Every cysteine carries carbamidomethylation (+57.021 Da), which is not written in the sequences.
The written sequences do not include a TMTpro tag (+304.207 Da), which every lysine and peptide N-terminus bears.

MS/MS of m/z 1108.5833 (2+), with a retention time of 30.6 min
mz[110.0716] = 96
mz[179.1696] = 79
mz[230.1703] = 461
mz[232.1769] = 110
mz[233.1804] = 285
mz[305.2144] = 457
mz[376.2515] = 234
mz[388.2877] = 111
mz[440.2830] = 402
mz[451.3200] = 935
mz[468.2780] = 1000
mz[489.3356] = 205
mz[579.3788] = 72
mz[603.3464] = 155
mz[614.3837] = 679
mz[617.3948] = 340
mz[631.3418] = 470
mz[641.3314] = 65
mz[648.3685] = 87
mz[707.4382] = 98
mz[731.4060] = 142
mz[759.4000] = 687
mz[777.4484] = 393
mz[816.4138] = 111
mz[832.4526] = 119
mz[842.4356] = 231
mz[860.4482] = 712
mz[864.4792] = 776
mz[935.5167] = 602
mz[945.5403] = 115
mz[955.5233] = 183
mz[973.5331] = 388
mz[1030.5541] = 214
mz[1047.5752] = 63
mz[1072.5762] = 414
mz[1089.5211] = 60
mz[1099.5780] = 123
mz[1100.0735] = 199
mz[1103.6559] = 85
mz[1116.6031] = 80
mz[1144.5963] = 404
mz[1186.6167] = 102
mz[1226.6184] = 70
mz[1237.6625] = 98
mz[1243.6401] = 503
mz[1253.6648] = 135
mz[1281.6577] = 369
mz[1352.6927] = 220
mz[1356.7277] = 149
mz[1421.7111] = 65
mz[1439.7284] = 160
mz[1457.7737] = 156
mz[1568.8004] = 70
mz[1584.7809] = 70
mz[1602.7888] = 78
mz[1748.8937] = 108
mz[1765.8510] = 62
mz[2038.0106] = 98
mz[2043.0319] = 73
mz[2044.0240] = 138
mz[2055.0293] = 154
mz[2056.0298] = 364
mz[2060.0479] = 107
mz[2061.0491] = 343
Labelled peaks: 451.32 y1, 614.38 y2, 777.45 y3, 864.48 y4, 935.52 y5, 1072.58 y6, 1186.62 y7, 1243.64 y8, 1356.73 y9, 1457.77 y10, 1748.89 y12, 468.28 b1, 631.34 b2, 759.40 b3, 860.45 b4, 973.53 b5, 1030.55 b6, 1144.60 b7, 1281.66 b8, 641.33 b8++, 1352.69 b9, 1439.73 b10, 1602.79 b11, 1765.85 b12, 1226.62 y8-NH3, 1568.80 y11-NH3, 842.44 b4-H2O, 955.52 b5-H2O, 1421.71 b10-H2O, 1584.78 b11-H2O, 440.28 a1, 603.35 a2, 731.41 a3, 832.45 a4, 945.54 a5, 1116.60 a7, 1253.66 a8, 1099.58 precursor-H2O++, 1100.07 precursor-NH3++, 110.07 imm H, 305.21 tag ion
Likeliest peptide: YYQTIGNHASYYK
Confidence: very high, 99%
Modifications: only the fixed ones
Elemental formula: C91[13C]14H152N20[15N]4O28
Precursor mass error: -1.7 ppm
Bonds covered: 12 of 12
Source protein: 26S proteasome non-ATPase regulatory subunit 13 (PSMD13, Q9UNM6)
Organism: Homo sapiens
Precursor neutral mass: 2215.152 Da
Residues whose order the peaks leave open: none

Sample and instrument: The biological material was derived from Homo sapiens. The sample: material: cells; health: childhood B cell precursor acute lymphoblastic leukemia; extract: soluble protein after heat treatment; fraction: 56. Cleavage enzyme: trypsin. Instrument: Q Exactive HF, HCD.